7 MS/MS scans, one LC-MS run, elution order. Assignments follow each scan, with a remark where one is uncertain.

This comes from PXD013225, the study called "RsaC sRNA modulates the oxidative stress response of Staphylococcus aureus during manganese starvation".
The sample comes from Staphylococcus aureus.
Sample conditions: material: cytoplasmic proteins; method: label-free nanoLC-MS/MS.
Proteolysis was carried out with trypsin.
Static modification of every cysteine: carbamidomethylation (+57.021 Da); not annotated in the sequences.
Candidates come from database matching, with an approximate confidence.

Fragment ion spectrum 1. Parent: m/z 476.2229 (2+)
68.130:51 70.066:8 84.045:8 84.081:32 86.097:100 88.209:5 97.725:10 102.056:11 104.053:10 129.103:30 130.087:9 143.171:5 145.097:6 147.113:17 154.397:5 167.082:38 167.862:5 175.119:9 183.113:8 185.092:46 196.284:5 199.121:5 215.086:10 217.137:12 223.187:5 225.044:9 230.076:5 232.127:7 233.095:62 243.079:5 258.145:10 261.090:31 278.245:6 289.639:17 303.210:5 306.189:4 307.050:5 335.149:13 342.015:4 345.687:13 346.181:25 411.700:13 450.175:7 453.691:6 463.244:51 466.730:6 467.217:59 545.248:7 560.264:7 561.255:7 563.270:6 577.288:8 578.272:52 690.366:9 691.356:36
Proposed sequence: unknown

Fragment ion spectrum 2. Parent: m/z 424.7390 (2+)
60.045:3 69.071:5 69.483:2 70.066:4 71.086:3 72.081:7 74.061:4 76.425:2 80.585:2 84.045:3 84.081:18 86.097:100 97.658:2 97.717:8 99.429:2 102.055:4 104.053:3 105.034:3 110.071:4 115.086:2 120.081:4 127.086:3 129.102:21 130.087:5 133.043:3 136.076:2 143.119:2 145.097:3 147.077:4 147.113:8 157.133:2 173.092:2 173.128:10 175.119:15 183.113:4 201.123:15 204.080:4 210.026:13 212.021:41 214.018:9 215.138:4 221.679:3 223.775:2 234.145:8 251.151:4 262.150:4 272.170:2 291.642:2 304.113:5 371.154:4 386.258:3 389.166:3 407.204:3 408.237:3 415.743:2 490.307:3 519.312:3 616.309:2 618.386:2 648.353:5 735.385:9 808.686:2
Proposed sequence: ISEATISK
How sure: 80%
Alternative assignments: anything else 20%
Peaks accounted for: 147.113 y1, 234.145 y2, 519.312 y5, 648.353 y6, 735.385 y7, 201.123 b2, 129.102 y1-H2O, 130.087 y1-NH3, 251.151 y5-H2O²⁺, 183.113 b2-H2O, 173.128 a2, 389.166 int(SEAT), 60.045 imm. S, 74.061 imm. T, 84.045 imm. E-H2O, 84.081 imm. K-NH3, 86.097 imm. L/I, 102.055 imm. E

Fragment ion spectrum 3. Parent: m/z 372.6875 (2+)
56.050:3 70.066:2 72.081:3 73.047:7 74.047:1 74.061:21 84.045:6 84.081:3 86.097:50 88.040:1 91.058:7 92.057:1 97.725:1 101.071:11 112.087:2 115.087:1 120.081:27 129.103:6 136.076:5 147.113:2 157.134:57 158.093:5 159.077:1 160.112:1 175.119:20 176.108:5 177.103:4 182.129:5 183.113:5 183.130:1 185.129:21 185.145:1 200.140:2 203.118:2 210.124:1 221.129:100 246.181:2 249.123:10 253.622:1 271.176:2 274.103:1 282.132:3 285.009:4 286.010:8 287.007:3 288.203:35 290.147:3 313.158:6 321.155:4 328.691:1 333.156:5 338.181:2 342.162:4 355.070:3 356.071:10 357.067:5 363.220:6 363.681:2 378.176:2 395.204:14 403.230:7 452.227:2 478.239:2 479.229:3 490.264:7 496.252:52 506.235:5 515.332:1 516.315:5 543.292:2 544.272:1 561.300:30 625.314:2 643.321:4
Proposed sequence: no peptide assigned

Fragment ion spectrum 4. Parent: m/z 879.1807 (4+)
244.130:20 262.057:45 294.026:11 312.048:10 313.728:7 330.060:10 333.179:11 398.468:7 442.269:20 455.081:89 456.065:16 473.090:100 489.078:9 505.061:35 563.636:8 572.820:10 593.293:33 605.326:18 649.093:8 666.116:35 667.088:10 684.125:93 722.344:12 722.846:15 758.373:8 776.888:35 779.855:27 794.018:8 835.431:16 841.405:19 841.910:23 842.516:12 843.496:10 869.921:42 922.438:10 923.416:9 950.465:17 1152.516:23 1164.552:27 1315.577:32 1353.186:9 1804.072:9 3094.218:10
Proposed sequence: none found

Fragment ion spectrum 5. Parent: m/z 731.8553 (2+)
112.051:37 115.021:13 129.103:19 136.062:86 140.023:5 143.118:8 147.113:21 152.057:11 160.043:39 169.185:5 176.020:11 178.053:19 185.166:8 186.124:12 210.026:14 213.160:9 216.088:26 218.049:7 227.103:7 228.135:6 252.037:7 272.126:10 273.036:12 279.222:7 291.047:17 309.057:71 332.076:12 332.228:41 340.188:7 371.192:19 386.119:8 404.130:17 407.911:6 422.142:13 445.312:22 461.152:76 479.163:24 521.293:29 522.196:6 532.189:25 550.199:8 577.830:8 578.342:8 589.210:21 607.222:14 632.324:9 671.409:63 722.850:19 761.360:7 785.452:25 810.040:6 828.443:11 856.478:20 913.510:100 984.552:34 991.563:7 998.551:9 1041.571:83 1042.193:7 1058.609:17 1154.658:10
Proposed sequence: unidentified

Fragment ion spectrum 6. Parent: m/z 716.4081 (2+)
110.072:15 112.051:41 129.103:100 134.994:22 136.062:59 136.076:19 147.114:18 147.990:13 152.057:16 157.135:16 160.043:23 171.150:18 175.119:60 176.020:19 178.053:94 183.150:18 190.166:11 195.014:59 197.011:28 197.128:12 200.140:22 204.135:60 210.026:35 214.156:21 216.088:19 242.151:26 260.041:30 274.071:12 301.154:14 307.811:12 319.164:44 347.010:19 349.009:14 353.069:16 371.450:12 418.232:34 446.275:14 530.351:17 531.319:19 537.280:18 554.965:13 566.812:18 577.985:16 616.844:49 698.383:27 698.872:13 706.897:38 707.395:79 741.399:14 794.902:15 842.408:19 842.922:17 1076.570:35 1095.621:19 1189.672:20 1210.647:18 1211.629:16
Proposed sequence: unknown

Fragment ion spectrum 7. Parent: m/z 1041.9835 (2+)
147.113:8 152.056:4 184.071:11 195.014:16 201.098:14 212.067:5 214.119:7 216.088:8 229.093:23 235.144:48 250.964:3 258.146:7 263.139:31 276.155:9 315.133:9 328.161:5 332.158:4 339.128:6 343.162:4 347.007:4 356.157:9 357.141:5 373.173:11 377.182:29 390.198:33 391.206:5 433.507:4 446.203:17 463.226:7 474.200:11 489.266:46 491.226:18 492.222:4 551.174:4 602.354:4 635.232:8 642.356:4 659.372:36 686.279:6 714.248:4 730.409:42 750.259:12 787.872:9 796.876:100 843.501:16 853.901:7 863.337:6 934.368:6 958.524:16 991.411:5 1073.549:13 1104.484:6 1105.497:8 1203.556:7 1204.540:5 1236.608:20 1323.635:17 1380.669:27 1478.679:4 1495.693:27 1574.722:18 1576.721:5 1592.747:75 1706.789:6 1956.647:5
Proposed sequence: unknown